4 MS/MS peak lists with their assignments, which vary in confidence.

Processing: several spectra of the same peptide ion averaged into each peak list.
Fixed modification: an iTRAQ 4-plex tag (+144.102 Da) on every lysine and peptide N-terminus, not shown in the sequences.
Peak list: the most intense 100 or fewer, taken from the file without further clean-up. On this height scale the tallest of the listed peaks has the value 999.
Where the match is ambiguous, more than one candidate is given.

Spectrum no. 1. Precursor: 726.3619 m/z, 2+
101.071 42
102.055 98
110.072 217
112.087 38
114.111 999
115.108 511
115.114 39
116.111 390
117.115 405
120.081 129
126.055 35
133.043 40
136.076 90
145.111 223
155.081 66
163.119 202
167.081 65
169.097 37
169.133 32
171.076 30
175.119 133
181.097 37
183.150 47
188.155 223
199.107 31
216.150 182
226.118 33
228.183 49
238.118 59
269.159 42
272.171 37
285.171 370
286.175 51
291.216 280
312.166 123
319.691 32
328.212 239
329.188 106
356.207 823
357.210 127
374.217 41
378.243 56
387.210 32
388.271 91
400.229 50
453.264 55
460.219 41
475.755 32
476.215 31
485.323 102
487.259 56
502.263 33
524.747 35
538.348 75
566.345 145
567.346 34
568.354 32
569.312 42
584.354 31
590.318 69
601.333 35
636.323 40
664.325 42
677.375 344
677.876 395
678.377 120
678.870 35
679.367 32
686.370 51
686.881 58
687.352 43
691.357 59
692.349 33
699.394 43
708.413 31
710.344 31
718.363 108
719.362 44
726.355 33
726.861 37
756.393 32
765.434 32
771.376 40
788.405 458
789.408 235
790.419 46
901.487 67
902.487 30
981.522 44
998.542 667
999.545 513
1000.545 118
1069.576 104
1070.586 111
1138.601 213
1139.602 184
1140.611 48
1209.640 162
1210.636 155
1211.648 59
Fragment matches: 175.119: y1 +R | 329.188: y3 +PG | 400.229: y4 +A | 487.259: y5 +S | 691.357: y7 +GF | 788.405: y8 +P | 901.487: y9 +L | 998.542: y10 +P | 1069.576: y11 +A | 216.150: b1 +A | 664.325: b5 | 312.166: y3-NH3 | 771.376: y8-NH3 | 981.522: y10-NH3 | 1138.601: y12-H3PO4 | 285.171: b2-H3PO4 | 356.207: b3-H3PO4 | 453.264: b4-H3PO4 | 566.345: b5-H3PO4 | 188.155: a1 | 636.323: a5 | 677.375: parent-H3PO4++ | 726.355: parent++ | 155.081: PG internal | 169.097: AP internal | 226.118: APG internal | 460.219: PGFSA internal | 112.087: immonium R-NH3 | 120.081: immonium F | 145.111: intact tag | 114.111: reporter | 115.108: reporter | 115.114: reporter | 116.111: reporter | 117.115: reporter | 286.175: b2-H3PO4 M+1 | 357.210: b3-H3PO4 M+1 | 567.346: b5-H3PO4 M+1 | 677.876: parent-H3PO4++ M+1 | 678.377: parent-H3PO4++ M+2 | 678.870: parent-H3PO4++ M+3 | 692.349: y7 M+1 | 726.861: parent++ M+1 | 789.408: y8 M+1 | 790.419: y8 M+2 | 902.487: y9 M+1 | 999.545: y10 M+1 | 1000.545: y10 M+2 | 1070.586: y11 M+1 | 1139.602: y12-H3PO4 M+1 | 1140.611: y12-H3PO4 M+2
Likeliest peptide: AS[Phospho]APLPGFSAPGR
Conf.: 0.99
Competing matches: none
PTMs: phosphorylation on S2; Taxon: Mus musculus

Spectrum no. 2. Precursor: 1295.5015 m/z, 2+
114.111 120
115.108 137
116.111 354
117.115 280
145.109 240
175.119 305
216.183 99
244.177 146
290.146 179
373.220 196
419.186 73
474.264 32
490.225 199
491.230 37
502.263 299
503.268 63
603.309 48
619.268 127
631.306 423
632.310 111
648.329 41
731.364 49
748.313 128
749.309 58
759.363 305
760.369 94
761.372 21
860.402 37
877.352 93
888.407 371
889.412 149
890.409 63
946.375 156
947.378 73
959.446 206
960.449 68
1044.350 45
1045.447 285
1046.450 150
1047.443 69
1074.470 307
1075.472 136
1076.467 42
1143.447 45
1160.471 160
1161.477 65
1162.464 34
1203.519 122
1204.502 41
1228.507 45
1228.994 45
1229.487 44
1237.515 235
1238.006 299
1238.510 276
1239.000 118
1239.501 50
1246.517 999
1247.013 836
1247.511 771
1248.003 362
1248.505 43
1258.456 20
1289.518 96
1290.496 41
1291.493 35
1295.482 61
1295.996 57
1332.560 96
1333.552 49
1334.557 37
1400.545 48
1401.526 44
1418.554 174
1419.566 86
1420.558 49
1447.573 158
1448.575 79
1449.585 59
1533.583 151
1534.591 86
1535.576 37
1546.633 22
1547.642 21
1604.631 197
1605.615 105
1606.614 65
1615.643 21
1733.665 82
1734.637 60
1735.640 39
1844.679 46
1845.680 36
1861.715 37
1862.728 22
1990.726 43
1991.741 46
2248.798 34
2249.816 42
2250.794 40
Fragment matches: 175.119: y1 +R | 290.146: y2 +D | 419.186: y3 +E | 490.225: y4 +A | 619.268: y5 +E | 748.313: y6 +E | 877.352: y7 +E | 1044.350: y8 +S[Phospho] | 1258.456: y10 +DV | 244.177: b1 +V | 373.220: b2 +E | 502.263: b3 +E | 631.306: b4 +E | 759.363: b5 +Q | 888.407: b6 +E | 959.446: b7 +A | 1074.470: b8 +D | 1203.519: b9 +E | 1332.560: b10 +E | 1447.573: b11 +D | 946.375: y8-H3PO4 | 1045.447: y9-H3PO4 | 1160.471: y10-H3PO4 | 1289.518: y11-H3PO4 | 1418.554: y12-H3PO4 | 1533.583: y13-H3PO4 | 1604.631: y14-H3PO4 | 1733.665: y15-H3PO4 | 1861.715: y16-H3PO4 | 216.183: a1 | 474.264: a3 | 603.309: a4 | 731.364: a5 | 860.402: a6 | 1246.517: parent-H3PO4++ | 145.109: intact tag | 114.111: reporter | 115.108: reporter | 116.111: reporter | 117.115: reporter | 491.230: y4 M+1 | 503.268: b3 M+1 | 632.310: b4 M+1 | 749.309: y6 M+1 | 760.369: b5 M+1 | 761.372: b5 M+2 | 889.412: b6 M+1 | 890.409: b6 M+2 | 947.378: y8-H3PO4 M+1 | 960.449: b7 M+1 | 1046.450: y9-H3PO4 M+1 | 1047.443: y9-H3PO4 M+2 | 1075.472: b8 M+1 | 1076.467: b8 M+2 | 1161.477: y10-H3PO4 M+1 | 1162.464: y10-H3PO4 M+2 | 1204.502: b9 M+1 | 1247.013: parent-H3PO4++ M+1 | 1247.511: parent-H3PO4++ M+2 | 1248.003: parent-H3PO4++ M+3 | 1333.552: b10 M+1 | 1334.557: b10 M+2 | 1419.566: y12-H3PO4 M+1 | 1420.558: y12-H3PO4 M+2 | 1448.575: b11 M+1 | 1449.585: b11 M+2 | 1534.591: y13-H3PO4 M+1 | 1535.576: y13-H3PO4 M+2 | 1605.615: y14-H3PO4 M+1 | 1606.614: y14-H3PO4 M+2 | 1862.728: y16-H3PO4 M+1
Likeliest peptide: VEEEQEADEEDVS[Phospho]EEEAEDR
Conf.: 0.99
Competing matches: none
PTMs: phosphorylation on S13; Taxon: Mus musculus

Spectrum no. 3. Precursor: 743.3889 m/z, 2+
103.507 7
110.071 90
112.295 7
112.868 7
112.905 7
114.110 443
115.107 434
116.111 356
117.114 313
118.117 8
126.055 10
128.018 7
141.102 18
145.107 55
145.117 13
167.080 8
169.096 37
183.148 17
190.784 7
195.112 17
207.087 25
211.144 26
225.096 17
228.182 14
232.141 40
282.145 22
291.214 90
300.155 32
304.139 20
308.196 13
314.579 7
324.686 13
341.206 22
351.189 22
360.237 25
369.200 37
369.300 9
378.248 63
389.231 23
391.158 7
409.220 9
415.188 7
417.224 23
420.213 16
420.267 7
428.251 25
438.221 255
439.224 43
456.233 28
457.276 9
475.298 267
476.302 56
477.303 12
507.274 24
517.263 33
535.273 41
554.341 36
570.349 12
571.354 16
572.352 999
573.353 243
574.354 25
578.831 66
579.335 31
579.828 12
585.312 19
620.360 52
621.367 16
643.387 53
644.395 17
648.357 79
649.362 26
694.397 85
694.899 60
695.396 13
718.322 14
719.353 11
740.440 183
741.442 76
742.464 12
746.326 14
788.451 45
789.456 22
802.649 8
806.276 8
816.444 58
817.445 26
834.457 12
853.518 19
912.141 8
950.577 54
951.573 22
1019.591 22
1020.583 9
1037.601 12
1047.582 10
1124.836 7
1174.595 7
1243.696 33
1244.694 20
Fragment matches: 291.214: y1 +K | 378.248: y2 +S | 475.298: y3 +P | 572.352: y4 +P | 643.387: y5 +A | 740.440: y6 +P | 853.518: y7 +L | 950.577: y8 +P | 232.141: b1 +S | 369.200: b2 +H | 360.237: y2-H2O | 554.341: y4-H2O | 1019.591: y9-H3PO4 | 578.831: y10-H3PO4++ | 351.189: b2-H2O | 438.221: b3-H3PO4 | 535.273: b4-H3PO4 | 648.357: b5-H3PO4 | 324.686: b5-H3PO4++ | 816.444: b7-H3PO4 | 341.206: a2 | 694.397: parent-H3PO4++ | 141.102: PA-CO internal | 169.096: PA internal | 183.148: PL-CO internal | 195.112: PP internal | 211.144: PL internal | 282.145: PPS internal | 308.196: PLP internal | 110.071: immonium H | 145.107: intact tag | 114.110: reporter | 115.107: reporter | 116.111: reporter | 117.114: reporter | 118.117: reporter M+1 | 439.224: b3-H3PO4 M+1 | 476.302: y3 M+1 | 477.303: y3 M+2 | 573.353: y4 M+1 | 574.354: y4 M+2 | 579.335: y10-H3PO4++ M+1 | 579.828: y10-H3PO4++ M+2 | 644.395: y5 M+1 | 649.362: b5-H3PO4 M+1 | 694.899: parent-H3PO4++ M+1 | 695.396: parent-H3PO4++ M+2 | 741.442: y6 M+1 | 817.445: b7-H3PO4 M+1 | 951.573: y8 M+1 | 1020.583: y9-H3PO4 M+1
Likeliest peptide: SHS[Phospho]PLPAPPSK
Conf.: 0.99
Competing matches: none
PTMs: phosphorylation on S3; Taxon: Mus musculus

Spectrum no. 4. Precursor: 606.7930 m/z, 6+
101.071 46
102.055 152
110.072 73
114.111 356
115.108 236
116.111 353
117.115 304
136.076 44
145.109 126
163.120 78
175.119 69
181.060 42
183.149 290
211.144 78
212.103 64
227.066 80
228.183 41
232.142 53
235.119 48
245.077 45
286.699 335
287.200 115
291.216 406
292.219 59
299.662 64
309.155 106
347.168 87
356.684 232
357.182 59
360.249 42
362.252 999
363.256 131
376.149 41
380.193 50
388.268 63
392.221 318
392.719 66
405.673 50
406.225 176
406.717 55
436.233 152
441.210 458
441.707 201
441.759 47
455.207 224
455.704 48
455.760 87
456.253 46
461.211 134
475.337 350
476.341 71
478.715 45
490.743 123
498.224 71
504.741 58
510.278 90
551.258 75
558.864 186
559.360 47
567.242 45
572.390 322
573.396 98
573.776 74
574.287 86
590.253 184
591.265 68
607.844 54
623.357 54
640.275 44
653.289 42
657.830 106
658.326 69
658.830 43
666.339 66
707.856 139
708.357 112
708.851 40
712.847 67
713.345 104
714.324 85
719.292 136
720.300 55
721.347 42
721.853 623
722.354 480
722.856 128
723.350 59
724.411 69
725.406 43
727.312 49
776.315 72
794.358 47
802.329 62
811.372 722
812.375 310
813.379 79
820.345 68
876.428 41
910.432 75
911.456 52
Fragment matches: 291.216: y1 +K | 362.252: y2 +A | 475.337: y3 +I | 572.390: y4 +P | 286.699: y4++ | 232.142: b1 +S | 347.168: b2 +D | 461.211: b3 +N | 590.253: b4 +E | 719.292: b5 +E | 820.345: b6 +T | 573.776: b9++ +LGR | 657.830: b11++ +PA | 721.853: b12++ +Q | 802.329: b6-H2O | 712.847: b12-H2O++ | 713.345: b12-NH3++ | 309.155: PPN internal | 380.193: PPNA internal | 498.224: PGVED internal | 101.071: immonium Q | 102.055: immonium E | 110.072: immonium H | 145.109: intact tag | 114.111: reporter | 115.108: reporter | 116.111: reporter | 117.115: reporter | 287.200: y4++ M+1 | 292.219: y1 M+1 | 363.256: y2 M+1 | 476.341: y3 M+1 | 573.396: y4 M+1 | 574.287: b9++ M+1 | 591.265: b4 M+1 | 658.326: b11++ M+1 | 658.830: b11++ M+2 | 720.300: b5 M+1 | 722.354: b12++ M+1 | 722.856: b12++ M+2 | 723.350: b12++ M+3
Likeliest peptide: SDNEETLGRPAQPPNAGESPHS[Phospho]PGVEDAPIAK
Conf.: 0.50
Competing matches: SDNEETLGRPAQPPNAGES[Phospho]PHSPGVEDAPIAK (prob. 0.35)
Taxon: Mus musculus

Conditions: The sample analysed here came from Mus musculus. Fragment ions were generated by HCD.